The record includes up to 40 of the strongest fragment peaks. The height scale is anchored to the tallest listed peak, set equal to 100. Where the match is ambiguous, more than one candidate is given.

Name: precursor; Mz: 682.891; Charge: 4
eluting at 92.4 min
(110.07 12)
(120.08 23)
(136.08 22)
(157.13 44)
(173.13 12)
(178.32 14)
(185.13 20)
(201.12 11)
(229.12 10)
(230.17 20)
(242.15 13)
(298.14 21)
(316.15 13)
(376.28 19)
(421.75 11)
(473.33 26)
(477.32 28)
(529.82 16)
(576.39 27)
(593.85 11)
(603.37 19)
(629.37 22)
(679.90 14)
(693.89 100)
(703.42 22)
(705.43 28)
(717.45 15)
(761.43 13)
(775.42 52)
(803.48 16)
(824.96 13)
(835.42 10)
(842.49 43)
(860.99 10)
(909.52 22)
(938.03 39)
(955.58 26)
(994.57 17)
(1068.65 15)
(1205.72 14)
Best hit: ALLDSLQLGPDSLTVHLIHEVTK(+229.16)
Assignment confidence: 0.99
Alternative assignments: nothing close
Chemical formula: C120[13C]4H207N30[15N]O37 | Monoisotopic mass: 2727.5374 Da | Intensity explained: 60% | Backbone bonds with an ion: 15 of 22 | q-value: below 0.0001 | From protein: Neutral alpha-glucosidase AB (GANAB, Q14697) | Residues: 62-84 | Observed mass: 2727.535 Da | Order taken from the database: A1-L2, L3-Q7, S12-L13, T14-V15
Fragment assignments: 110.07 (immonium H), 157.13 (a2), 173.13 (internal SL-28), 185.13 (b2), 201.12 (internal SL), 229.12 (internal LD), 230.17 (whole tag), 242.15 (internal LQ), 298.14 (internal LDS-18), 316.15 (internal LDS), 376.28 (y1), 421.75 (y5^2), 477.32 (y2), 576.39 (y3), 603.37 (y8^2), 703.42 (y10^2), 705.43 (y4), 803.48 (y12^2), 842.49 (y5), 860.99 (y13^2), 909.52 (y14^2), 938.03 (y15^2), 955.58 (y6), 994.57 (y16^2), 1068.65 (y7), 1205.72 (y8)

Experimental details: Origin (species): Homo sapiens. Sample conditions: material: cultured cells. Digestion was done with trypsin. Fragmentation was carried out by HCD, with Orbitrap Fusion Lumos as the instrument.